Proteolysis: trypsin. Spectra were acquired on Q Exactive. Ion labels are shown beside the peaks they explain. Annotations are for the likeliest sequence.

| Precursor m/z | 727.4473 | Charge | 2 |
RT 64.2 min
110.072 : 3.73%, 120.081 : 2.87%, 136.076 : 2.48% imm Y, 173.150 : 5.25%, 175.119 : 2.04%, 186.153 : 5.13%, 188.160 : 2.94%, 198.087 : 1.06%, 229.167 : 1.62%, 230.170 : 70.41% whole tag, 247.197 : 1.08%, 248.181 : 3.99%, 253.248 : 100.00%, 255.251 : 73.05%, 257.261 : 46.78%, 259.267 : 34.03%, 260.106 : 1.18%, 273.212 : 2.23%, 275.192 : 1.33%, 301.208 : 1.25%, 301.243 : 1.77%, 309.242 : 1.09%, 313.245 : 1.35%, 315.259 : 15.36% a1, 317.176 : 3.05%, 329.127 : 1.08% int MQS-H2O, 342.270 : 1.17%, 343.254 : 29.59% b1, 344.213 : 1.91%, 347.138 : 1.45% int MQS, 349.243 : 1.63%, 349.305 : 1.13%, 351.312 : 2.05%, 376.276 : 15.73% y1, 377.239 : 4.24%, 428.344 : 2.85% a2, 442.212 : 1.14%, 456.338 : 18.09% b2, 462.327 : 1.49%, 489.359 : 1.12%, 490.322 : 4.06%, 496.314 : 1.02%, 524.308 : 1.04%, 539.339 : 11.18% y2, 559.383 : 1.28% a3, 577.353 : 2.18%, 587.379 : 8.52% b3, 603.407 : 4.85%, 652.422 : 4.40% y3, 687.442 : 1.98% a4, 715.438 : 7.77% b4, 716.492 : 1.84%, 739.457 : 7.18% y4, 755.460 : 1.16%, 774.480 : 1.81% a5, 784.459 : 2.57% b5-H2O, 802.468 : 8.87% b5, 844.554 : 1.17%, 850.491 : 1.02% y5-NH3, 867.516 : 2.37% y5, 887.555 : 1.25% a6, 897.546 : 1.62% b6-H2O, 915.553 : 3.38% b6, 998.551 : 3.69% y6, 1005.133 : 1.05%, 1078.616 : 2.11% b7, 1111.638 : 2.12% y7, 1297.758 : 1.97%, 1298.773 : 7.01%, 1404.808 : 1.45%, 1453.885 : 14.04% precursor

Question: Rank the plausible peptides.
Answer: (+229.16)-LLMQSLYK(+229.16), 0.99

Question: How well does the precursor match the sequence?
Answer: The computed m/z is 727.4463; the error is therefore +1.4 ppm.

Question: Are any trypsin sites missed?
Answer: None.

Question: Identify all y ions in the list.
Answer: y1, y2, y3, y4, y5, y6 and y7.